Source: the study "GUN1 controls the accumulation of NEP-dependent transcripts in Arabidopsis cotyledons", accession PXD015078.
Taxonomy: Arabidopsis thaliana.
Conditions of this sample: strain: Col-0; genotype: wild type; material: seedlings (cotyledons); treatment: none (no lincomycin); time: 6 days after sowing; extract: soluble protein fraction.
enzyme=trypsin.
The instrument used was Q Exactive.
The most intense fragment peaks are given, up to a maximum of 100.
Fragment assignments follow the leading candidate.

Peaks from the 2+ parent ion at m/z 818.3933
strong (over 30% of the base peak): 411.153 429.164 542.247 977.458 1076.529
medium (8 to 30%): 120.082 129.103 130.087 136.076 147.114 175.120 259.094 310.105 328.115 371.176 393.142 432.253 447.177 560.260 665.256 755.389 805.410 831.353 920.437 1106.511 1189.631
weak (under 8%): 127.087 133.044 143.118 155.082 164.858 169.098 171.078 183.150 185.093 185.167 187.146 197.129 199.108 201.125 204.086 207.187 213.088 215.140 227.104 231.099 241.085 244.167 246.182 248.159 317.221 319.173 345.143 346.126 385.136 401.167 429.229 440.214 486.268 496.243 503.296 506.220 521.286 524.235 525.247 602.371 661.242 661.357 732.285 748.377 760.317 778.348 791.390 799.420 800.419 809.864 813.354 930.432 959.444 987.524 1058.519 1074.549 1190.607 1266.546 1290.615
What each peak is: 147.11 (y_1 +K); 246.18 (y_2 +V); 317.22 (y_3 +A); 432.25 (y_4 +D); 661.36 (y_6 +TQ); 805.41 (y_8 +GS); 920.44 (y_9 +D); 977.46 (y_10 +G); 1076.53 (y_11 +V); 259.09 (b_2 +(fo)-ET); 346.13 (b_3 +S); 447.18 (b_4 +T); 560.26 (b_5 +I); 129.10 (y_1-H2O); 130.09 (y_1-NH3); 959.44 (y_10-H2O); 1058.52 (y_11-H2O); 241.09 (b_2-H2O); 328.12 (b_3-H2O); 429.16 (b_4-H2O); 542.25 (b_5-H2O); 231.10 (a_2); 187.15 (TI-CO internal); 197.13 (TI-H2O internal); 215.14 (TI internal); 345.14 (TQD internal)
Top candidate: (fo)-ETSTIVGDGSTQDAVK
Reliability: 0.55
Other candidates: ETS(fo)TIVGDGSTQDAVK, probability 0.30; ET(fo)STIVGDGSTQDAVK, probability 0.05
From protein: Chaperonin 60 subunit beta 1, chloroplastic (CPN60B1, P21240) | Location: 382-397 | Species: Arabidopsis thaliana | Neutral mass: 1634.772 Da